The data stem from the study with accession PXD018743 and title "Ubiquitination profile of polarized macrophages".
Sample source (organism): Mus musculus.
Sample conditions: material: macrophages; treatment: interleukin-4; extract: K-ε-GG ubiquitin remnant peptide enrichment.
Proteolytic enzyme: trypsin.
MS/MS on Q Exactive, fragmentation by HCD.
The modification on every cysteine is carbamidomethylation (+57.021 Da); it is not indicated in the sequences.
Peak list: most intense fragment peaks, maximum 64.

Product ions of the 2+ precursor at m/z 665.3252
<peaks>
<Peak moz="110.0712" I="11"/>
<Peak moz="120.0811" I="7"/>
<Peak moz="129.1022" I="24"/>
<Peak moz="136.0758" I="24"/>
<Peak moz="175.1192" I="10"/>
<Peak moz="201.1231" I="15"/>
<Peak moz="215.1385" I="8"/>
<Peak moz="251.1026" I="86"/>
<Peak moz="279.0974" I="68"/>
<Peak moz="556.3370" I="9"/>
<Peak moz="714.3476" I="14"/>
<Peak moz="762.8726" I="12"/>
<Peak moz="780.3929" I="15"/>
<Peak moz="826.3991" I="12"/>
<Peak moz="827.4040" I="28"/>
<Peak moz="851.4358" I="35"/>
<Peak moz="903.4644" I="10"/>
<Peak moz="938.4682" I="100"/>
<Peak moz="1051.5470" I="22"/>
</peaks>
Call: DYLSADTFK[GG]R
ID confidence: 0.99
Other possibilities: none close
Molecular formula: C58H88N16O20
Monoisotopic mass: 1328.6361 Da
Matched intensity: 75%
Backbone bonds with an ion: 5 of 9
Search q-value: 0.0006
Order not shown by the fragments: D1-Y2, D6-K9
Peak identities:
120.0811 imm(F)
136.0758 imm(Y)
175.1192 y1
201.1231 internal-LS
251.1026 a2
279.0974 b2
780.3929 y5
851.4358 y6
938.4682 y7
1051.5470 y8